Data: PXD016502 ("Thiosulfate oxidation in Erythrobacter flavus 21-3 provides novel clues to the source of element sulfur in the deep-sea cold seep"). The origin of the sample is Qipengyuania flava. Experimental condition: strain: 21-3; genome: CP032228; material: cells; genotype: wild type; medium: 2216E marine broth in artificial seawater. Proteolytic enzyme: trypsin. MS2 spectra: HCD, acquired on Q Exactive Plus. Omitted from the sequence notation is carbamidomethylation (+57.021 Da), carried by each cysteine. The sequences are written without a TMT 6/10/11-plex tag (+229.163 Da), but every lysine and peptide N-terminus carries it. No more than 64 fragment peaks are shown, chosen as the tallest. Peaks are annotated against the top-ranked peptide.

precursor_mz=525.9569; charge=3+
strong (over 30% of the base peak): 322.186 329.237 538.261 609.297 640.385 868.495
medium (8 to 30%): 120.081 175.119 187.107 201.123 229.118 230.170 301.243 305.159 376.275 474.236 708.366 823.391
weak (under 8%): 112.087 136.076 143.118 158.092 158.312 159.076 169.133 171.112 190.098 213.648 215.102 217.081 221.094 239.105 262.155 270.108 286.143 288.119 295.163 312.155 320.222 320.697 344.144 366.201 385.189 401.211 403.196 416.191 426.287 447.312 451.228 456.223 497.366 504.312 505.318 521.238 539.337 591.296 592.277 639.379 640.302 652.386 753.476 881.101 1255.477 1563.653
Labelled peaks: 112.087 immonium R-17, 120.081 immonium F, 143.118 int VA-28, 158.092 y1-17, 159.076 int AS, 171.112 int VA, 175.119 y1, 187.107 int VD-28, 201.123 int DI-28, 215.102 int VD, 217.081 int SE, 229.118 int DI, 230.170 tag ion, 270.108 int ASE-18, 288.119 int ASE, 301.243 a1, 305.159 y2-17, 312.155 int PVD, 322.186 y2, 329.237 b1, 344.144 int DID, 403.196 y7-18(2+), 426.287 b2, 451.228 y3, 497.366 a3, 521.238 y4-17, 538.261 y4, 609.297 y5, 640.385 b4, 708.366 y6, 823.391 y7, 868.495 b6
Best candidate: VPVDIDVASEFR, probability 0.99
Formula: C68[13C]4H115N16[15N]O22
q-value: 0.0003
Source protein: Glutamine--fructose-6-phosphate aminotransferase [isomerizing] (glmS, A0A3T1CH87)
Location: 318-329
Protein's organism: Qipengyuania flava
Neutral mass: 1574.849 Da